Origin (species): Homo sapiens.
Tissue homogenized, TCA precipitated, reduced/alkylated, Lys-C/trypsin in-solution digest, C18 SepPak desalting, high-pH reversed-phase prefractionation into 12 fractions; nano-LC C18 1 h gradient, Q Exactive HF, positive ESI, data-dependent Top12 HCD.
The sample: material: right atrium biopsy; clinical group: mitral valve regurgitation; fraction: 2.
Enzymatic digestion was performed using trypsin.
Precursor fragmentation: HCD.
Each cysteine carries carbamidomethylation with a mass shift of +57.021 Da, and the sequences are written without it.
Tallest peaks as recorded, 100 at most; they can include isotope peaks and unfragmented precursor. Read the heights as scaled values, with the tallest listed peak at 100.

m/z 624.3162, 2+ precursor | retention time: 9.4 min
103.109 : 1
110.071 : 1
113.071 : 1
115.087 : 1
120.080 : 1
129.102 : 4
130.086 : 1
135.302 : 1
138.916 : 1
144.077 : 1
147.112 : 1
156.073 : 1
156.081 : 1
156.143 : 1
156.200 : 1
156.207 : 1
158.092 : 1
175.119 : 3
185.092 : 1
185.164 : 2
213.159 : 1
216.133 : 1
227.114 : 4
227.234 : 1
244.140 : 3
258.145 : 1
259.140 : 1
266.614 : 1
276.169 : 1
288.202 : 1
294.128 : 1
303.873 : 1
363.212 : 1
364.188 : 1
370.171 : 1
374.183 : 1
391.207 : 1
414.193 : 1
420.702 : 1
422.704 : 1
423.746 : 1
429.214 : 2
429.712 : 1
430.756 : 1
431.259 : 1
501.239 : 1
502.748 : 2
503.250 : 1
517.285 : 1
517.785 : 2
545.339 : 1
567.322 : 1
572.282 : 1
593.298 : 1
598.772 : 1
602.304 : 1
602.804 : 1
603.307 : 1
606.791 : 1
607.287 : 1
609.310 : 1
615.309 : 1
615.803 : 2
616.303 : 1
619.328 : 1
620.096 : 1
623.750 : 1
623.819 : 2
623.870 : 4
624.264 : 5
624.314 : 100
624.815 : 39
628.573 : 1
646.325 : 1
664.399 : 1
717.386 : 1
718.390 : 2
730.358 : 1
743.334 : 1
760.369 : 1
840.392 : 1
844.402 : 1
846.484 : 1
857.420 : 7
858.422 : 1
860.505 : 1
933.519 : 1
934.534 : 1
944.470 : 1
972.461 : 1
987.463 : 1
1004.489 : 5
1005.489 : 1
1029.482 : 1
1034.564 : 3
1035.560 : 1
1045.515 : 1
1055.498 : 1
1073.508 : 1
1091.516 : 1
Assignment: SRFPNQNQTR [near certain]
Formula: C51H82N20O17 | Monoisotopic mass: 1246.6167 Da | Cleavages seen: 8 of 9 | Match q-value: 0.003 | Source protein: Cytochrome c oxidase subunit 6B1 (COX6B1, P14854) | Organism: Homo sapiens | Observed mass: 1246.618 Da | Order not shown by the fragments: S1-R2
Peak identities: {"120.080": "imm(F)", "158.092": "y1-NH3", "175.119": "y1", "227.114": "b2-NH3", "244.140": "b2", "259.140": "y2-NH3", "276.169": "y2", "363.212": "a3", "374.183": "b3-NH3", "391.207": "b3", "414.193": "b7-NH3^2+", "420.702": "y7-NH3^2+", "422.704": "b7^2+", "429.214": "y7^2+", "429.712": "y7^2+ iso1", "501.239": "y4-NH3", "502.748": "y8^2+", "503.250": "y8^2+ iso1", "572.282": "y9-NH3^2+", "602.304": "b5", "603.307": "b5 iso1", "615.309": "precursor-H2O^2+", "615.803": "precursor-NH3^2+", "616.303": "precursor-NH3^2+ iso1", "624.314": "precursor^2+", "624.815": "precursor^2+ iso1", "646.325": "y5", "730.358": "b6", "743.334": "y6-NH3", "760.369": "y6", "840.392": "y7-NH3", "844.402": "b7", "857.420": "y7", "858.422": "y7 iso1", "944.470": "a8", "972.461": "b8", "987.463": "y8-NH3", "1004.489": "y8", "1005.489": "y8 iso1", "1045.515": "a9", "1055.498": "b9-H2O", "1073.508": "b9"}